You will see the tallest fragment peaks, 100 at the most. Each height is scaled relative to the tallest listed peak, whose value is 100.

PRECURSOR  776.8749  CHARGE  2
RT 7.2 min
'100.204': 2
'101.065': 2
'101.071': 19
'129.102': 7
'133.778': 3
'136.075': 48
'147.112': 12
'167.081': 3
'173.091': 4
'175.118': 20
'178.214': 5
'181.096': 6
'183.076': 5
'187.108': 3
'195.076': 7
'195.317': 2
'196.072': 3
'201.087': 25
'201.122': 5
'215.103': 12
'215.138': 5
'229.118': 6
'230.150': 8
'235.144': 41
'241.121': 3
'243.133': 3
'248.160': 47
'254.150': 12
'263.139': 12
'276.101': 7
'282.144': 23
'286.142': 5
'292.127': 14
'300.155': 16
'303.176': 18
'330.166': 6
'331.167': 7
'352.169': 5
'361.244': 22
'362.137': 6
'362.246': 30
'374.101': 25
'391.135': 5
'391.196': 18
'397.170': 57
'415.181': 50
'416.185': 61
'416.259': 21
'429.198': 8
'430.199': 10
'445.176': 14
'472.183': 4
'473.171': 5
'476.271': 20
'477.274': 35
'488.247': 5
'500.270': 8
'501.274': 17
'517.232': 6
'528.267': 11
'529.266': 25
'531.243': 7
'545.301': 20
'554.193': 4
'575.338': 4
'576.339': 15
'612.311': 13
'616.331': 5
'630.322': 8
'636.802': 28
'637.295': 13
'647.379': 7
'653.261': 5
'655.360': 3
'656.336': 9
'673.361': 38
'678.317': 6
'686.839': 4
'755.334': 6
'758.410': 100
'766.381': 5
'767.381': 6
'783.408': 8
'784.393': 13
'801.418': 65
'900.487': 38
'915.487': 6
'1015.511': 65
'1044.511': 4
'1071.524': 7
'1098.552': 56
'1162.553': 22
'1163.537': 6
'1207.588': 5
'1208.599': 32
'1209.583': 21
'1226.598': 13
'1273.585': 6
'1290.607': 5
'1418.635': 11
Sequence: VYQM[+15.9949]DVQQELQR (99%)
PTMs: oxidation on M4; Monoisotopic mass: 1551.7351 Da; Precursor error: +0.1 ppm; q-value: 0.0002; Neutral mass: 1551.735 Da
Explained peaks:
175.118  y1
303.176  y2
416.259  y3
545.301  y4
673.361  y5
801.418  y6
900.487  y7
1015.511  y8
1162.553  y9
1290.607  y10
263.139  b2
391.196  b3
653.261  b5
656.336  y5-17
783.408  y6-18
784.393  y6-17
1098.552  y9-64
1273.585  y10-17
636.802  y10-18^2
637.295  y10-17^2
235.144  a2
362.137  internal M[+15.9949]DV
554.193  internal YQM[+15.9949]D
101.071  imm Q
136.075  imm Y

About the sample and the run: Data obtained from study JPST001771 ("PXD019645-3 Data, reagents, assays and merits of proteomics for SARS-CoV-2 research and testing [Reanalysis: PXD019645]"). Digestion: trypsin. For these measurements the instrument was Orbitrap Fusion Lumos.